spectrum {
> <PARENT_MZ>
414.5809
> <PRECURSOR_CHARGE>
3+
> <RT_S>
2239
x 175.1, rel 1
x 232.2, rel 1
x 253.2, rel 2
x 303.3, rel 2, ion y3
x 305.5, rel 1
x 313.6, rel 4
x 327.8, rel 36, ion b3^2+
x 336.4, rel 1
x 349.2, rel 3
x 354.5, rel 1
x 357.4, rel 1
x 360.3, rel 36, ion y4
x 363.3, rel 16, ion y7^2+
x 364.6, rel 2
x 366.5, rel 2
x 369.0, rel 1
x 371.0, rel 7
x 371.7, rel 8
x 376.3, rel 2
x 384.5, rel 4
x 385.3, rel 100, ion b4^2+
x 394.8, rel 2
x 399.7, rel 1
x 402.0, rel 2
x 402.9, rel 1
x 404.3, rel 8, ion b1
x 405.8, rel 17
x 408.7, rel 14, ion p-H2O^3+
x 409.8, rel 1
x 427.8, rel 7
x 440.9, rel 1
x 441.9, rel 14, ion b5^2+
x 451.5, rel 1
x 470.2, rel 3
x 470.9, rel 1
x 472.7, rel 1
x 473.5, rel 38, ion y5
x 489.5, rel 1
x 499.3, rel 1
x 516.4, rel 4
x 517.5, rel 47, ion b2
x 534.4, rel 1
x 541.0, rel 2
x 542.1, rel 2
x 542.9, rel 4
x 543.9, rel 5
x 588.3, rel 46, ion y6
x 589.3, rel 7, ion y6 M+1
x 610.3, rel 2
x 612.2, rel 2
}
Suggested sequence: [TMTpro]-VLHDLGAGR (99%)
Modified residues: a TMTpro tag on the N-terminus | Formula: C48[13C]7H93N15[15N]2O15 | Mass error: -0.3 ppm | Intensity explained: 77% | Bonds covered: 6 of 8 | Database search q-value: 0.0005 | Protein: Thymidine phosphorylase (Tymp, Q99N42) | Precursor neutral mass: 1240.721 Da | Residues whose order the peaks leave open: A7-R9

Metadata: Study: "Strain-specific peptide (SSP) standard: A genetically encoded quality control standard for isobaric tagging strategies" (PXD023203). Material from Mus musculus was analysed. Experimental condition: material: liver; mixed channels: liver from 8 mouse strains (129S1/SvImJ, A/J, C57BL/6J, CAST/EiJ, NOD/ShiLtJ, NZO/HlLtJ, PWK/PhJ, WSB/EiJ). Protease: trypsin. Fragmentation by CID; spectra measured on Orbitrap Eclipse. MS2 resolution: low (0.5 m/z tolerance).